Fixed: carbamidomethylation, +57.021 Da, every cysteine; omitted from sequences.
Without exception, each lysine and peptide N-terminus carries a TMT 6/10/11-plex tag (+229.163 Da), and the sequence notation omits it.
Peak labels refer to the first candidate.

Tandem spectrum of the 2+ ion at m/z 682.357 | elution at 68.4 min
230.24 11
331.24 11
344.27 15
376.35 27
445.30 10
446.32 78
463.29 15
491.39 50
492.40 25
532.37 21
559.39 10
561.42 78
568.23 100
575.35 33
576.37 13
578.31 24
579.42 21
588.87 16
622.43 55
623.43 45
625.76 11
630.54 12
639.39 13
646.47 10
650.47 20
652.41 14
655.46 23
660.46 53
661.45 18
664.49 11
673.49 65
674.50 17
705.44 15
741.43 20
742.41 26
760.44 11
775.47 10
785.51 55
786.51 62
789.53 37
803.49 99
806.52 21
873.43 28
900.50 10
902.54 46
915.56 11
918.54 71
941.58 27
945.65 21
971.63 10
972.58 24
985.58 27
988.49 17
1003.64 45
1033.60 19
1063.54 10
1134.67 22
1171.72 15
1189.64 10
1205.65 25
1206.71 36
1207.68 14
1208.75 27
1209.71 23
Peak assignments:
y4+: 561.42
y6+: 789.53
y7+: 918.54
y8+: 1033.60
b1+: 331.24
b2+: 446.32
b3+: 575.35
b5+: 803.49
b6+: 902.54
b7+: 1003.64
b8+: 1189.64
y2-NH3+: 344.27
y3-NH3+: 445.30
y7-H2O+: 900.50
b5-H2O+: 785.51
b7-H2O+: 985.58
b8-H2O+: 1171.72
a4+: 646.47
a5+: 775.47
parent-H2O++: 673.49
b3+ M+1: 576.37
Peptide matches:
* TDEVEVTWR | very strong
Molecular formula: C57[13C]4H95N14[15N]O20
Share of listed intensity explained: 42%
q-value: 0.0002
Protein's organism: Homo sapiens
Order not fixed by the main ion series: V4-E5

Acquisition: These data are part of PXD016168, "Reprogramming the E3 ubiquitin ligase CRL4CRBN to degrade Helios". The biological material was derived from Homo sapiens. Conditions of this sample: run type: fraction series; strain: Jurkat; material: cells; health: T-cell acute lymphoblastic leukemia cell line; time: 4 hours; tmt channels: vehicle (DMSO) x3, ALV1 1 µM, ALV2 1 µM; fraction: 18. The peptides result from digestion with trypsin. Fragmentation: CID; instrument: Orbitrap Fusion Lumos. Fragment masses are of low resolution, good to about 0.5 m/z.